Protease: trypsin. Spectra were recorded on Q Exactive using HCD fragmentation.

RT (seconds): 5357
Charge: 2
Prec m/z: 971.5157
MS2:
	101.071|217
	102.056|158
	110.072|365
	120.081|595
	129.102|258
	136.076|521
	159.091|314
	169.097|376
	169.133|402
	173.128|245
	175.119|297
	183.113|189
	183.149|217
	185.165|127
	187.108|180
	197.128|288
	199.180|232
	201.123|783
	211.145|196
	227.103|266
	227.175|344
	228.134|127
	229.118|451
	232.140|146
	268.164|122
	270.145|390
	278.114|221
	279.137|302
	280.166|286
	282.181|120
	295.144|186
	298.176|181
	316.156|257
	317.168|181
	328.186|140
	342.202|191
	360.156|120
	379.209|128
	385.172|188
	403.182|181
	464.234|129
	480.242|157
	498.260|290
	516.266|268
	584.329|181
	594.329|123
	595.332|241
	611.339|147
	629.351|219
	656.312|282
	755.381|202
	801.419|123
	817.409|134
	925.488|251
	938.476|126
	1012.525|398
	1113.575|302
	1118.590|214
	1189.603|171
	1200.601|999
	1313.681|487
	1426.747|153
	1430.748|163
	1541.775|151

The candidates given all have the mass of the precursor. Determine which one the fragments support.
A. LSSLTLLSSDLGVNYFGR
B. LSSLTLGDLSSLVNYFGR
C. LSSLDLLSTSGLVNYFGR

Selected: C, LSSLDLLSTSGLVNYFGR. How many b and y ions match? 8 for A, 7 for B and 15 for C.

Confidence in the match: confident
Peak labels: 120.081: imm. F, 136.076: imm. Y, 173.128: a2, 175.119: y1, 183.113: b2-H2O, 199.180: int(LL-CO), 201.123: b2, 227.175: int(LL), 229.118: int(LD), 232.140: y2, 270.145: b3-H2O, 278.114: int(NY), 342.202: int(LDL), 379.209: y3, 403.182: int(SSLD), 498.260: b5-H2O, 516.266: b5, 611.339: b6-H2O, 629.351: b6, 656.312: y5, 755.381: y6, 925.488: y8, 1012.525: y9, 1113.575: y10, 1200.601: y11, 1313.681: y12, 1426.747: y13, 1541.775: y14